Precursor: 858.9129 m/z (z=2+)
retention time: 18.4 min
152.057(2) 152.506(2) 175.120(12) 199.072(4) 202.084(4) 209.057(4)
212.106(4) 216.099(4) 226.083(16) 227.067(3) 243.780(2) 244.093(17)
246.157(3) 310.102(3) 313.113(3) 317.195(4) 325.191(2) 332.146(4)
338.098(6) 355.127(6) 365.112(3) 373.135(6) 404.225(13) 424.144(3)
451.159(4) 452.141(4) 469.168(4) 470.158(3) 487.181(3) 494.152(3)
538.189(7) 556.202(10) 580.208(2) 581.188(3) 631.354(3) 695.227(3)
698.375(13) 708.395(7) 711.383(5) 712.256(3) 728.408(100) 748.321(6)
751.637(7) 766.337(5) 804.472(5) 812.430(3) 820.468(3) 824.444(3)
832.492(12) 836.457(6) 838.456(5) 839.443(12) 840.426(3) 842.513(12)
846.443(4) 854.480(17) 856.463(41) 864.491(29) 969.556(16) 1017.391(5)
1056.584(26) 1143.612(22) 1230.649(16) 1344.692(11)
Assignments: 175.120 (y1); 246.157 (y2); 317.195 (y3); 404.225 (y4); 631.354 (y6); 728.408 (y7); 856.463 (y8); 969.556 (y9); 1056.584 (y10); 1143.612 (y11); 1230.649 (y12); 1344.692 (y13); 244.093 (b2); 373.135 (b3); 487.181 (b4); 711.383 (y7-NH3); 838.456 (y8-H2O); 839.443 (y8-NH3); 226.083 (b2-H2O); 227.067 (b2-NH3); 355.127 (b3-H2O); 469.168 (b4-H2O); 470.158 (b4-NH3); 556.202 (b5-H2O); 216.099 (a2); 202.084 (int NS); 212.106 (int PN); 325.191 (int PNL)
Peptide candidates: {"ENENSSSIQPNLSAAR": "99%"}
Precursor error: +2.2 ppm | Share of listed intensity explained: 65% | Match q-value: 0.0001 | Protein match: NEDD8-conjugating enzyme UBC12 (UBC12, P52491) | Position in protein: 14-29 | Organism: Saccharomyces cerevisiae | Precursor neutral mass: 1715.811 Da | Order taken from the database: E1-N2, N11-L12

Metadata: This sample is of Saccharomyces cerevisiae origin. Conditions of this sample: strain: BY4741; material: anti-HA immunoprecipitate of cell lysate; genotype: rub1 deletion expressing HA-tagged P. falciparum NEDD8; treatment: anti-HA immunoprecipitation; medium: YPD; extract: in-gel tryptic digest. Protease used: trypsin. Data were collected with HCD fragmentation on Q Exactive HF.